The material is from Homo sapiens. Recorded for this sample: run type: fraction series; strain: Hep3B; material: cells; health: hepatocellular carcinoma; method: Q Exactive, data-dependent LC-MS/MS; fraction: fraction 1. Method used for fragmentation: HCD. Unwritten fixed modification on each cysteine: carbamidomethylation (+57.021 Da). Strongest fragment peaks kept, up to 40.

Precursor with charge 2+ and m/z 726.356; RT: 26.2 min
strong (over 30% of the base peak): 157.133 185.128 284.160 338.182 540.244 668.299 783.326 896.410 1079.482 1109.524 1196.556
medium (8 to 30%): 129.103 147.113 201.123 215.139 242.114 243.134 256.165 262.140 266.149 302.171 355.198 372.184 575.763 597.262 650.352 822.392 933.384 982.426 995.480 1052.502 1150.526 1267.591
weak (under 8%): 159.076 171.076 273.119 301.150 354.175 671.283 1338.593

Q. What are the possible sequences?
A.
#1 ALASGGVLDASGDYR	0.99

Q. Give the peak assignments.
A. a2+ = 157.133, int(AS) = 159.076, b2+ = 185.128, b3+ = 256.165, int(ASGG) = 273.119, int(SGGV) = 301.150, y2+ = 338.182, y5+ = 597.262, y6+ = 668.299, y7+ = 783.326, y8+ = 896.410, y9+ = 995.480, y10+ = 1052.502, y11+ = 1109.524, y12+ = 1196.556, y13+ = 1267.591